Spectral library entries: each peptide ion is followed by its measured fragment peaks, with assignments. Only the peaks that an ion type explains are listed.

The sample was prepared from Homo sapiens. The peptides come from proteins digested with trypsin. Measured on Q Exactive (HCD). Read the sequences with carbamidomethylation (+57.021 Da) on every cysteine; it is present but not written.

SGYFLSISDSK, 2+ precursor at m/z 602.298
117.066 2 a2
120.081 20 imm(F)
129.103 13 y1-H2O
130.087 3 y1-NH3
136.076 100 imm(Y)
145.061 3 b2
147.113 5 y1
173.129 7 internal LS-CO
201.124 9 internal LS
203.067 2 internal SD
216.134 5 y2-H2O
233.165 5 internal FL-CO
234.146 22 y2
261.161 3 internal FL
283.144 8 internal YF-CO
308.125 13 b3
311.142 2 internal YF
330.182 3 internal FLS-H2O
348.193 3 internal FLS
349.171 6 y3
403.185 2 internal SISD
418.194 3 y4-H2O
436.204 13 y4
549.293 4 y5
636.321 17 y6
731.392 2 y7-H2O
749.404 11 y7
896.475 5 y8
Estimated probability: 99%